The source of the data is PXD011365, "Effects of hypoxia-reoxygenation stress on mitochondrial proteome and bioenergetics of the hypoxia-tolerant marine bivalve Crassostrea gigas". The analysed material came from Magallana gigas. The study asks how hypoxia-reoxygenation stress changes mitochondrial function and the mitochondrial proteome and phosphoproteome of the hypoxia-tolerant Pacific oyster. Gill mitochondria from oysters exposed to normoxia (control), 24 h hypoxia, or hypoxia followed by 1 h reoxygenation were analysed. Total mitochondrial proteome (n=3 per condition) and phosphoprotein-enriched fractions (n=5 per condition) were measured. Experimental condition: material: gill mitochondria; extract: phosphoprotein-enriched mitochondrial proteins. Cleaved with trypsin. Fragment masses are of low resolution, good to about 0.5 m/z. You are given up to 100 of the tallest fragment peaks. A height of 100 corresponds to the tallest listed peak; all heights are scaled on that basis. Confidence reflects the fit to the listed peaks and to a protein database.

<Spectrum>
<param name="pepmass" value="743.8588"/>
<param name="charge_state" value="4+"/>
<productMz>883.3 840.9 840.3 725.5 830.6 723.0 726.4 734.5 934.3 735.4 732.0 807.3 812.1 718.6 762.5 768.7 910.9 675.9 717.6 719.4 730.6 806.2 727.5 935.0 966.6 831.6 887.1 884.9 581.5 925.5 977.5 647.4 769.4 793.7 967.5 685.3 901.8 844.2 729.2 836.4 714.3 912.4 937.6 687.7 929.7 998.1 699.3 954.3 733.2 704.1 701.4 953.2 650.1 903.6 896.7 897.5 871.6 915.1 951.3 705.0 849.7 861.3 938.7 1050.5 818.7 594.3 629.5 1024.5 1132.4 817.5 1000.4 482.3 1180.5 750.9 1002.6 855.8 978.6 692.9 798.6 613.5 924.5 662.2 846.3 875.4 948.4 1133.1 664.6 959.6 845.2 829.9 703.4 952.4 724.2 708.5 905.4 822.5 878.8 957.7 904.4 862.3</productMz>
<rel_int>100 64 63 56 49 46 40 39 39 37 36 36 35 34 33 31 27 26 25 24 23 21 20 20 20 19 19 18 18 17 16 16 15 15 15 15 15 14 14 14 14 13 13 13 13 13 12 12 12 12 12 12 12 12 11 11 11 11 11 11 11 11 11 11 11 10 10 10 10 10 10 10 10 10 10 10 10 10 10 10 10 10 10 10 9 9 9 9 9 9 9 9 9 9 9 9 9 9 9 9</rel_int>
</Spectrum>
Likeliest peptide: LLGPAEPVGDSSGLGVSDGDVVDLEEGSSSK
Confidence: 0.90
Alternative assignments: none
Elemental formula: C124H202N32O52
Theoretical neutral mass: 2971.4146 Da
Matched intensity: 18%
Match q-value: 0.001
Measured neutral mass: 2971.406 Da
Order taken from the database: L1-S12, D18-D20, L24-E25, E26-K31
Peak annotations:
y6	594.3
b15^2	675.9
b16^2	725.5
y15^2	762.5
b17^2	768.7
y16^2	812.1
y8	836.4
y17^2	840.3
b20^2	912.4
y19^2	925.5
y9	951.3
y10	1050.5
b13	1180.5